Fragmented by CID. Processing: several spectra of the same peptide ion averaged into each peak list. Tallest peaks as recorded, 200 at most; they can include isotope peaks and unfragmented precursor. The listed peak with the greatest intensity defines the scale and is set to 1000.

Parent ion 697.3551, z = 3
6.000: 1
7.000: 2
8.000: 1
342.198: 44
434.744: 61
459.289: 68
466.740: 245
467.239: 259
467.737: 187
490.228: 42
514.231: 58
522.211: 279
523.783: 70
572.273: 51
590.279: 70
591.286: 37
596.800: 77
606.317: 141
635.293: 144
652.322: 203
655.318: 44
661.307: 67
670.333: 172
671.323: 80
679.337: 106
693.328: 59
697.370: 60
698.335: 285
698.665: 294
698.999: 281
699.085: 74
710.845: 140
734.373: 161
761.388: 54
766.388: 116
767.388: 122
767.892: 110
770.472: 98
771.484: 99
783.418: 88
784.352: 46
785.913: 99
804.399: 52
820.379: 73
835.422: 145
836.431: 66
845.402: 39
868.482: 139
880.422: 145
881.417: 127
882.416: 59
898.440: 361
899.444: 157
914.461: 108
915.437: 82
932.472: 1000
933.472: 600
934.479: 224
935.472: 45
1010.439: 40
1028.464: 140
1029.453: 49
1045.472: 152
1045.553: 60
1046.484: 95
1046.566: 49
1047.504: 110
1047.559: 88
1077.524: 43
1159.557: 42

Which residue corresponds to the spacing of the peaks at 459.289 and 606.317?
Gap 147.028: methionine (M) with oxidation, residue mass 147.035.

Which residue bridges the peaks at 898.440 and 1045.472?
The gap is 147.032, which matches methionine (M) with oxidation, residue mass 147.035.

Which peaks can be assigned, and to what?
459.29 y4, 606.32 y5, 734.37 y6, 835.42 y7, 932.47 y8, 466.74 y8^2+, 1045.55 y9, 596.80 y10^2+, 710.85 y12^2+, 767.39 y13^2+, 670.33 b6, 783.42 b7, 898.44 b8, 1045.47 b9, 868.48 y8-64, 914.46 y8-18, 915.44 y8-17, 434.74 y8-64^2+, 652.32 b6-18, 766.39 b7-17, 880.42 b8-18, 1028.46 b9-17, 342.20 int LLD, 467.24 y8^2+ isotope, 467.74 y8^2+ 2nd isotope, 767.89 y13^2+ isotope, 836.43 y7 isotope, 881.42 b8-18 isotope, 882.42 b8-18 2nd isotope, 899.44 b8 isotope, 933.47 y8 isotope, 934.48 y8 2nd isotope, 935.47 y8 3rd isotope, 1029.45 b9-17 isotope, 1046.48 b9 isotope, 1046.57 y9 isotope, 1047.50 b9 2nd isotope

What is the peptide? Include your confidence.
QPETTLLDM[+15.9949]LPTQM[+15.9949]QAIK (99%)